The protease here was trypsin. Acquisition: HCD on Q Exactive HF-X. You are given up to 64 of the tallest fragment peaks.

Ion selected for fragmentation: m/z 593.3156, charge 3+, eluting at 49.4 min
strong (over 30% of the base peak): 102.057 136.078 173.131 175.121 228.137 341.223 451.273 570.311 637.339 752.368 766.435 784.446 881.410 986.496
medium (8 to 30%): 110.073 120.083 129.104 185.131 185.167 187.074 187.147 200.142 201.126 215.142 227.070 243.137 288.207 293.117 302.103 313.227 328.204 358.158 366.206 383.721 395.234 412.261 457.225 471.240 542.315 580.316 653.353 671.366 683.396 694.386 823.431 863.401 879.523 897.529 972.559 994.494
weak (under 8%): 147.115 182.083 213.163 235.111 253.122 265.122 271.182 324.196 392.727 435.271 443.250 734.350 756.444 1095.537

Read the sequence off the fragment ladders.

Given a precursor m/z of 593.3156 and a charge of 3+, the neutral mass equals 1776.925 Da.

Starting from water plus a proton (19.018), the y series reads from the C-terminus:
y1 175.121: +156.103 = R
y2 288.207: +113.086 = L/I
y3 451.273: +163.066 = Y
y4 580.316: +129.043 = E
y5 637.339: +57.023 = G
y6 752.368: +115.029 = D
y7 881.410: +129.042 = E
y8 994.494: +113.084 = L/I
y9 1095.537: +101.043 = T
MH+ minus the last y ion: 682.40 = a gap, not read here

The b series goes from the N-terminus, and its starting value is a proton (1.007):
b 471.240: +470.233 = a gap, not read here
b 570.311: +99.071 = V
b 683.396: +113.085 = L/I
b 784.446: +101.050 = T
b 897.529: +113.083 = L/I

Together the steps give (470.233 Da)VLTLEDGEYLR, with each open stretch written as its mass. Read L as L or I.

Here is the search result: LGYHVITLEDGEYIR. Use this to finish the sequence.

- LGYH: calculated 470.228, observed 470.233
The peptide's calculated mass is 1776.905 Da.

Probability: 0.99
Assignments: {"E immonium": 102.06, "H immonium": 110.07, "Y immonium": 136.08, "y1": 175.12, "internal-VI-CO": 185.17, "internal-GE": 187.07, "internal-IT-CO": 187.15, "internal-VI": 213.16, "internal-IT": 215.14, "internal-LE": 243.14, "internal-EY-CO": 265.12, "y2-NH3": 271.18, "y2": 288.21, "internal-EY": 293.12, "internal-EDG": 302.10, "internal-GYH": 358.16, "b7-H2O++": 383.72, "b7++": 392.73, "y3": 451.27, "internal-GYHV": 457.23, "b4": 471.24, "a5": 542.32, "b5": 570.31, "y4": 580.32, "y5": 637.34, "b6": 683.40, "y6-H2O": 734.35, "y6": 752.37, "b7-H2O": 766.44, "b7": 784.45, "y7-H2O": 863.40, "b8-H2O": 879.52, "y7": 881.41, "b8": 897.53, "y8": 994.49, "y9": 1095.54}